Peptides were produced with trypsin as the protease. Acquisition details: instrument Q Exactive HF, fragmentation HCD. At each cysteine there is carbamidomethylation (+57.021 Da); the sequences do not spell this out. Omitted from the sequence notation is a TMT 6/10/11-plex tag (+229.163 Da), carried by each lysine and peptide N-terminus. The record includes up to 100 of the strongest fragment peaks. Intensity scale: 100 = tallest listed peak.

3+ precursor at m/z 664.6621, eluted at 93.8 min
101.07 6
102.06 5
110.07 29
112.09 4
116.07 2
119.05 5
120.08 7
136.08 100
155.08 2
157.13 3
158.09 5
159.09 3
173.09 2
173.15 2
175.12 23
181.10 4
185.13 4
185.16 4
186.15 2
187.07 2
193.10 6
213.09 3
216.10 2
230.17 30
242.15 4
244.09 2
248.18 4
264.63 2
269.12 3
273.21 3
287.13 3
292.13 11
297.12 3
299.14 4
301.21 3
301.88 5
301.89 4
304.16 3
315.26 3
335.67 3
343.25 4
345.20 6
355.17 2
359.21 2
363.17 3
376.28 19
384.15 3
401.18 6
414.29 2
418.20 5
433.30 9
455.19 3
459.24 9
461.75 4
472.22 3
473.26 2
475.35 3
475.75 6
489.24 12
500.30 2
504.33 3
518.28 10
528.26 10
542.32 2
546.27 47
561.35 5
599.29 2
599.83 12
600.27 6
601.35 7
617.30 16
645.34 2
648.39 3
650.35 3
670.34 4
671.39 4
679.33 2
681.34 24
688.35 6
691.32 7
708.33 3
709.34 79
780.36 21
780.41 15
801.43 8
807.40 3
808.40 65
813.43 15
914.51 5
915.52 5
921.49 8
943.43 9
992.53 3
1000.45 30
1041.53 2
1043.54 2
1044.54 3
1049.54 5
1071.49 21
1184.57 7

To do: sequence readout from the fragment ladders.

The precursor appears at m/z 664.6621 with charge 3+; its neutral mass is 1990.964 Da.

The y-ion series, read from the C-terminus, with a start of 19.018 (water plus a proton):
y1 175.12: +156.10 = R
y2 304.16: +129.04 = E
y3 418.20: +114.04 = N
y4 489.24: +71.04 = A
y5 617.30: +128.06 = Q
y6 780.36: +163.06 = Y
y7 943.43: +163.07 = Y
y8 1000.45: +57.02 = G
y9 1071.49: +71.04 = A
y10 1184.57: +113.08 = L/I
The whole peptide (MH+) lies 807.40 above the last y ion, matching a stretch of undetermined residues

Take a proton (1.007) as the start and read the b series from the N-terminus:
b1 345.20: +344.19 = D with the terminal +229.16
b2 459.24: +114.04 = N
b3 546.27: +87.03 = S
b4 709.34: +163.07 = Y
b5 808.40: +99.06 = V
b6 921.49: +113.09 = L/I
b7 992.53: +71.04 = A
b8 1049.54: +57.01 = G

Result: DNSYVIAGYYQANER, 1990.959 Da (calculated). The ladders do not distinguish L from I.

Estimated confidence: 0.99
Peak assignments: 175.12 (y1); 304.16 (y2); 418.20 (y3); 489.24 (y4); 617.30 (y5); 780.36 (y6); 943.43 (y7); 472.22 (y7^2); 1000.45 (y8); 1071.49 (y9); 1184.57 (y10); 345.20 (b1); 459.24 (b2); 546.27 (b3); 709.34 (b4); 808.40 (b5); 921.49 (b6); 992.53 (b7); 1049.54 (b8); 158.09 (y1-NH3); 287.13 (y2-NH3); 401.18 (y3-NH3); 599.29 (y5-H2O); 600.27 (y5-NH3); 528.26 (b3-H2O); 691.32 (b4-H2O); 518.28 (a3); 681.34 (a4); 780.41 (a5); 157.13 (IA-CO internal); 185.13 (IA internal); 216.10 (NE-CO internal); 242.15 (IAG internal); 244.09 (NE internal); 292.13 (YQ internal); 363.17 (YQA internal); 384.15 (GYY internal); 455.19 (YYQ internal); 101.07 (immonium Q); 102.06 (immonium E); 112.09 (immonium R-NH3); 136.08 (immonium Y); 230.17 (intact tag)